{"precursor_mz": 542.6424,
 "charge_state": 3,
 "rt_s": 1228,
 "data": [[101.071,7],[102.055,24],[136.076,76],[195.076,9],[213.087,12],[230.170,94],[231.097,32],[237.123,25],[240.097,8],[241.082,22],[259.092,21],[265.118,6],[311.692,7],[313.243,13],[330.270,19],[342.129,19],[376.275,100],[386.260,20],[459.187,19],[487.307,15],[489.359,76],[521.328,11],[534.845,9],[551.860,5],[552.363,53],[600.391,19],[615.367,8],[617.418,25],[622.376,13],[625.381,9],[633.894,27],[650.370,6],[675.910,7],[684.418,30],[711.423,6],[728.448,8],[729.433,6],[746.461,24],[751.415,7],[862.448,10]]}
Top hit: EETYK(+229.16)EQIK(+229.16)
Match confidence: 99%
Elemental formula: C67[13C]8H122N14[15N]2O23
Theoretical neutral mass: 1624.9078 Da
Precursor error: -1.5 ppm
Cleavages seen: 7 of 8
Protein: Tropomyosin (A4URH3)
Location: 218-226
Measured neutral mass: 1624.905 Da
Labelled peaks: 101.071 -> imm. Q | 102.055 -> a1 | 136.076 -> imm. Y | 230.170 -> intact tag | 231.097 -> a2 | 237.123 -> internal TY-CO | 241.082 -> b2-H2O | 259.092 -> b2 | 265.118 -> internal TY | 342.129 -> b3-H2O | 376.275 -> y1 | 487.307 -> internal K(+229.16)E | 489.359 -> y2 | 521.328 -> internal YK(+229.16) | 552.363 -> y5^2 | 600.391 -> y3-NH3 | 615.367 -> internal K(+229.16)EQ | 617.418 -> y3 | 622.376 -> internal TYK(+229.16) | 625.381 -> y6-NH3^2 | 633.894 -> y6^2 | 650.370 -> internal YK(+229.16)E | 675.910 -> y7-NH3^2 | 684.418 -> y7^2 | 728.448 -> y4-H2O | 729.433 -> y4-NH3 | 746.461 -> y4 | 751.415 -> internal ETYK(+229.16) | 862.448 -> b5-H2O

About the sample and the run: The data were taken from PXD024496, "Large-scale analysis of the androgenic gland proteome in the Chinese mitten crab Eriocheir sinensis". Source species: Eriocheir sinensis. Proteome profiling of the androgenic gland of the Chinese mitten crab, part of a genome project that combined multiple omics to study sexual development. Androgenic gland samples from three crabs were analysed with no experimental groups. Experimental condition: material: androgenic gland. The peptides come from proteins digested with trypsin. The instrument was Q Exactive HF, and the fragmentation method was HCD.